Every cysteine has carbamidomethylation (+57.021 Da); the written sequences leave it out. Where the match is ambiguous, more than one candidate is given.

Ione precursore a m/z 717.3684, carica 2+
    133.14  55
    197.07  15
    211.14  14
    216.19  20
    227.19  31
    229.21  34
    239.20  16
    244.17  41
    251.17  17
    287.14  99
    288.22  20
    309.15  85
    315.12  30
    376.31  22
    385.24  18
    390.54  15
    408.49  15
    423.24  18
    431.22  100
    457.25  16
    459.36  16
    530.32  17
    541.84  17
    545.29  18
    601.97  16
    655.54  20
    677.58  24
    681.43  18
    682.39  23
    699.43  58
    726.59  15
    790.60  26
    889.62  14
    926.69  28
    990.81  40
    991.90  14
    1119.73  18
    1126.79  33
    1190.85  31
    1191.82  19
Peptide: DQAETVLM(ox)ELLR
Confidence: very high, 99%
PTMs: oxidation on M8
Chemical formula: C60H104N16O22S
Calculated monoisotopic mass: 1432.7232 Da
Mass error: -0.7 ppm
Intensity explained: 39%
Fragment ions:
| m/z | ion |
|---|---|
| 287.14 | a3 |
| 244.17 | b2 |
| 990.81 | y8 |
| 227.19 | b2-NH3 |
| 1190.85 | y10 |
| 315.12 | b3 |
| 790.60 | y6 |
| 677.58 | y5 |
| 216.19 | a2 |
| 1191.82 | y10 iso1 |
| 1119.73 | y9 |
| 545.29 | b5 |
| 530.32 | y4 |
| 889.62 | y7 |
| 991.90 | y8 iso1 |

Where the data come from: Proteolysis: trypsin. How were the ions fragmented? By HCD. Fragment m/z values are accurate only to about 0.5.